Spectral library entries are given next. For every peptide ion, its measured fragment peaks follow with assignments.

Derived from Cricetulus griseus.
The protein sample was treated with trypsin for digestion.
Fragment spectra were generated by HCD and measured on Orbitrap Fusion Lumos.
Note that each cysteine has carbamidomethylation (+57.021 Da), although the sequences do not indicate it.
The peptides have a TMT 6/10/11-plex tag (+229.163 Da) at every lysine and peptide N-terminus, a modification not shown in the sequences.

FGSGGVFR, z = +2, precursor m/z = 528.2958
120.081 28 (immonium F);
136.076 3;
138.055 3;
158.093 11 (y1-NH3);
173.150 3;
175.119 36 (y1);
176.160 3;
178.261 13;
186.153 3;
188.160 5;
190.098 11;
204.087 2;
230.170 50 (cleaved tag);
248.181 13;
259.104 2 (int. GSGG);
262.155 3;
280.655 3;
305.161 20 (y2-NH3);
315.259 2;
322.188 4 (y2);
330.178 3;
343.255 3;
349.245 8 (a1);
358.173 3;
372.281 2;
376.277 7;
377.239 7 (b1);
400.276 6;
415.251 3;
417.303 3;
434.260 4 (b2);
460.219 2;
462.787 2;
463.289 2;
473.329 2;
477.246 3;
487.231 2;
493.299 2 (a3);
500.340 8;
519.291 3 (precursor-H2O++);
521.293 5 (b3);
535.300 4 (y5);
549.280 4;
551.294 2;
577.275 2;
578.314 8 (b4);
607.341 7 (a5);
622.331 4 (y6);
635.335 65 (b5);
662.326 3 (y7-NH3);
679.352 25 (y7);
706.409 39 (a6);
734.404 38 (b6);
826.421 18;
853.477 5 (a7);
862.423 3;
880.438 9;
881.428 7;
881.475 5 (b7);
882.457 2;
883.442 9;
898.455 100;
899.472 5;
900.468 62
Confidence: secure, 99%

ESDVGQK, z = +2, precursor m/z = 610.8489
155.126 5;
173.150 8;
175.156 4;
176.160 6;
178.263 15;
186.153 4;
188.160 6;
230.170 100 (cleaved tag);
248.181 9;
313.244 3;
331.219 15 (a1);
358.230 5;
359.214 24 (b1);
376.277 34 (y1);
418.250 4 (a2);
445.261 3;
446.245 9 (b2);
453.778 6;
464.256 3;
475.345 11;
489.288 4;
504.335 8 (y2);
561.273 97 (b3);
561.357 38 (y3);
578.059 13;
578.393 5;
584.062 20;
584.396 4;
587.429 4;
590.372 6;
594.905 4;
601.844 11 (precursor-H2O++);
602.336 6 (precursor-NH3++);
631.325 6;
632.345 3 (a4);
660.341 22 (b4);
660.425 49 (y4);
717.363 16 (b5);
734.389 6;
746.353 12;
775.452 10 (y5);
787.521 6;
788.522 6;
789.525 9;
796.526 3;
798.029 5;
798.531 5;
817.426 9 (a6);
845.422 20 (b6);
862.484 28 (y6);
863.432 17;
973.517 4;
991.527 18;
1045.543 9;
1047.562 5;
1048.552 14;
1062.564 32;
1062.712 7;
1063.563 63;
1063.712 7;
1065.574 52;
1065.718 8;
1066.571 85;
1066.719 12
Confidence: secure, 99%